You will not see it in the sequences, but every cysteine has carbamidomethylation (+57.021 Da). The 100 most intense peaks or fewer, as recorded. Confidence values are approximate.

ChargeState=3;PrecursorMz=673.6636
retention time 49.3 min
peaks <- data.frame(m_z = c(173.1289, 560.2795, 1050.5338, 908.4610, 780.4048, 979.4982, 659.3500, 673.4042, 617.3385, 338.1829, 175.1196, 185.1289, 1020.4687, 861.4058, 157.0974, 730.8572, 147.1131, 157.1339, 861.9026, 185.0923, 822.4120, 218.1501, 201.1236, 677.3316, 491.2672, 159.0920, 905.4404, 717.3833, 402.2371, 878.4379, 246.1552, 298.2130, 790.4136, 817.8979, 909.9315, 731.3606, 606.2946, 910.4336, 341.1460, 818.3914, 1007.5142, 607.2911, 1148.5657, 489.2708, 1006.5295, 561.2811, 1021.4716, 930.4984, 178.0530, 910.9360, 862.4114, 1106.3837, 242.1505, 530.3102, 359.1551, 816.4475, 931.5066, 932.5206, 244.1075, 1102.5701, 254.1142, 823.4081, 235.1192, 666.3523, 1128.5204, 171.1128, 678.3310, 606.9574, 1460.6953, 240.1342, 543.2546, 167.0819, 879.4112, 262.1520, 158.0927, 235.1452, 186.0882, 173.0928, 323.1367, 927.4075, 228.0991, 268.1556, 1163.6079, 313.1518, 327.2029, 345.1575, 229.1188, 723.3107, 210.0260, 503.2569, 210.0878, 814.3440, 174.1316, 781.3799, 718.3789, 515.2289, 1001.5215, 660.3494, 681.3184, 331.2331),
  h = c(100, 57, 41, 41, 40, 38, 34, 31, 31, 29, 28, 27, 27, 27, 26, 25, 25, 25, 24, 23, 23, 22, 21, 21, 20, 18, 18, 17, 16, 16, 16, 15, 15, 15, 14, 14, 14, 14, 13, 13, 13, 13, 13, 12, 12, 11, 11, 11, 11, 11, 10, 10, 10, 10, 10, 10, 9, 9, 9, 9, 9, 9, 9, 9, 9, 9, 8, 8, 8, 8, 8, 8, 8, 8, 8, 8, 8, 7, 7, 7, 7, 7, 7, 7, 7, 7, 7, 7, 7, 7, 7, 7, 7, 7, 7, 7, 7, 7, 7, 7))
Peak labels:
- y1 +K, 147.1131
- y2 +A, 218.1501
- y3 +L, 331.2331
- y4 +C, 491.2672
- y5 +D, 606.2946
- y6 +A, 677.3316
- y7 +L, 790.4136
- y8 +D, 905.4404
- y9 +D, 1020.4687
- y10 +K, 1148.5657
- y13 +PSQ, 1460.6953
- y13^2+, 730.8572
- y16^2+ +SSS, 861.4058
- y17^2+ +P, 909.9315
- y17^3+, 606.9574
- b2 +SL, 201.1236
- a2, 173.1289
- internal PSQ, 313.1518
- internal CLA, 345.1575
- internal KDD, 359.1551
- a2 13C, 174.1316
- y17^3+ 13C, 607.2911
- y6 13C, 678.3310
- y13^2+ 13C, 731.3606
- y16^2+ 13C, 861.9026
- y16^2+ 13C2, 862.4114
- y17^2+ 13C, 910.4336
- y17^2+ 13C2, 910.9360
- y9 13C, 1021.4716
Likeliest peptide: SLPSSSPSQKDDLADCLAK (99%)
Mods: only the fixed ones
Chemical formula: C83H139N23O33S
Calculated mass: 2017.9626 Da

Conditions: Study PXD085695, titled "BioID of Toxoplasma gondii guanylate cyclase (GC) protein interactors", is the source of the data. The biological source of the sample is Toxoplasma gondii RH. Sample details: strain: RH; material: tachyzoites (purified from human foreskin fibroblasts); treatment: biotin 160 µM; time: 18 h; medium: D10 medium on human foreskin fibroblasts; extract: streptavidin pull-down of biotinylated proteins, on-bead trypsin digest. The protease here was trypsin. Acquired on Q Exactive.